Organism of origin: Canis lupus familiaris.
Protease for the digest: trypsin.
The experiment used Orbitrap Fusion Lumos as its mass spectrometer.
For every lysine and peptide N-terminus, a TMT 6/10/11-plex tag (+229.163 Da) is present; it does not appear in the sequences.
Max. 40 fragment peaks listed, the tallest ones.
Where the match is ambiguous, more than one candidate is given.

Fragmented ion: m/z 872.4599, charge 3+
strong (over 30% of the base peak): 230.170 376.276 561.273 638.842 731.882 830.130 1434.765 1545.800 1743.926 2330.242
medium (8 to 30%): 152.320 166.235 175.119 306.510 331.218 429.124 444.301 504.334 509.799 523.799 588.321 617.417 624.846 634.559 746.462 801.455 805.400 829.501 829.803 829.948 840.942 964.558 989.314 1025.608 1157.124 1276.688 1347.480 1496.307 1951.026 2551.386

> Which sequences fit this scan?
ESDKQETWM(ox)LM(ox)ELQK [99%]

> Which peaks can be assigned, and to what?
y1 at 376.276, y2 at 504.334, y3 at 617.417, y4 at 746.462, b3 at 561.273, b5^2 at 523.799, b6^2 at 588.321, b7 at 1276.688, b7^2 at 638.842, b8^2 at 731.882, b9^2 at 805.400, y5-CH4SO at 829.501, b9-CH4SO at 1545.800, a1 at 331.218, whole tag at 230.170

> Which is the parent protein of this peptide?
Desmoplakin (DSP, A0A8I3P212), residues 663 to 677 (shared; other genes: 1).